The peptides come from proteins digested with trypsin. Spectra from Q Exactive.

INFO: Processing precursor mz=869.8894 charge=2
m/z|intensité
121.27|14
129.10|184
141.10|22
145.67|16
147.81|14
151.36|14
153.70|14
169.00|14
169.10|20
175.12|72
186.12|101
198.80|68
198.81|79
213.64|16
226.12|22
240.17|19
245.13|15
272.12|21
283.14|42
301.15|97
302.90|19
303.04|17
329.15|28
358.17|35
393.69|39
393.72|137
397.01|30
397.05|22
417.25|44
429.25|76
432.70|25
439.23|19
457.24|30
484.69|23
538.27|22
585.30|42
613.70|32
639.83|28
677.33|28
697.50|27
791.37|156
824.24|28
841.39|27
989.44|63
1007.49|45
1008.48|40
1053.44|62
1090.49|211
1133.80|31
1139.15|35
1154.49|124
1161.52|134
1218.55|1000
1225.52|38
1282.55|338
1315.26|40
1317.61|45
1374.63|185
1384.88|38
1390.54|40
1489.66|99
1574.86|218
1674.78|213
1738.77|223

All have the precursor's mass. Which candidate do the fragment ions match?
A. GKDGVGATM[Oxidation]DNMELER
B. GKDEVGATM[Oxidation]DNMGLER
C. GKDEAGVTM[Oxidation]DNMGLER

The answer is GKDGVGATM[Oxidation]DNMELER, option A.

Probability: 99%
Interpreted peaks:
175.12 y1
417.25 y3
677.33 y5
791.37 y6
1053.44 y8
1154.49 y9
1225.52 y10
1282.55 y11
841.39 y15^2
186.12 b2
301.15 b3
358.17 b4
457.24 b5
585.30 b7
989.44 y8-CH4SO
1090.49 y9-CH4SO
1161.52 y10-CH4SO
1218.55 y11-CH4SO
1317.61 y12-CH4SO
1374.63 y13-CH4SO
1489.66 y14-CH4SO
169.10 b2-NH3
283.14 b3-H2O
439.23 b5-H2O
429.25 a5
1738.77 p
272.12 internal DGV
329.15 internal DGVG